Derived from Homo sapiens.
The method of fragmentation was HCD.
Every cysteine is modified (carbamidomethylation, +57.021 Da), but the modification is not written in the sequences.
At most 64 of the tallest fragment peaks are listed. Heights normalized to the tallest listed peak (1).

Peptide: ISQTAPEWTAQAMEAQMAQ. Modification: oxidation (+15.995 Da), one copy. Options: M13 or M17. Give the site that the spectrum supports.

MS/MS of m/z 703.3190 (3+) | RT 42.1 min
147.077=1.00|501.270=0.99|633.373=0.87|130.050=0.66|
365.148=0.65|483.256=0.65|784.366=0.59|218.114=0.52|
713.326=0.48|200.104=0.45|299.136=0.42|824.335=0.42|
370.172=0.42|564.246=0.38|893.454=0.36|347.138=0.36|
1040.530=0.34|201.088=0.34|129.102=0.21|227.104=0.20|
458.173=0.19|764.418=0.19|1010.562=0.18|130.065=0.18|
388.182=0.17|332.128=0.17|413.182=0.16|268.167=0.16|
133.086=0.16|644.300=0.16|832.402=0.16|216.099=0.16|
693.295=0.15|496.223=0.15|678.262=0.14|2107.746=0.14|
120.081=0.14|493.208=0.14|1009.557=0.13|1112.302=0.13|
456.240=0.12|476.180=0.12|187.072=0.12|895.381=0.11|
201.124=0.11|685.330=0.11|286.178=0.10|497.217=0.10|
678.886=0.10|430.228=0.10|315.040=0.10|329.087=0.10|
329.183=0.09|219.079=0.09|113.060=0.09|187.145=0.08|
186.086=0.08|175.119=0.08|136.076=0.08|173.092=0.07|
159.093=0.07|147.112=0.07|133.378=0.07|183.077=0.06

The residue carrying it is M17: ISQTAPEWTAQAMEAQM(+15.99)AQ. M17 fits y(3) at 365.148, y(5) at 564.246 and y(6) at 693.295; the alternative, M13, fails to.

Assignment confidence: 99%
Assignments:
* 130.050 = y(1)-NH3
* 147.077 = y(1)
* 159.093 = immonium W
* 173.092 = int(TA)
* 200.104 = y(2)-H2O
* 201.088 = y(2)-NH3
* 201.124 = b(2)
* 216.099 = int(SQ)
* 218.114 = y(2)
* 219.079 = int(M(+15.99)A)
* 227.104 = int(PE)
* 329.183 = b(3)
* 332.128 = int(AME)
* 347.138 = y(3)-H2O
* 365.148 = y(3)
* 388.182 = int(SQTA)
* 413.182 = int(PEW)
* 430.228 = b(4)
* 476.180 = y(4)-NH3
* 483.256 = b(5)-H2O
* 493.208 = y(4)
* 501.270 = b(5)
* 564.246 = y(5)
* 693.295 = y(6)
* 713.326 = int(PEWTAQ)
* 824.335 = y(7)
* 895.381 = y(8)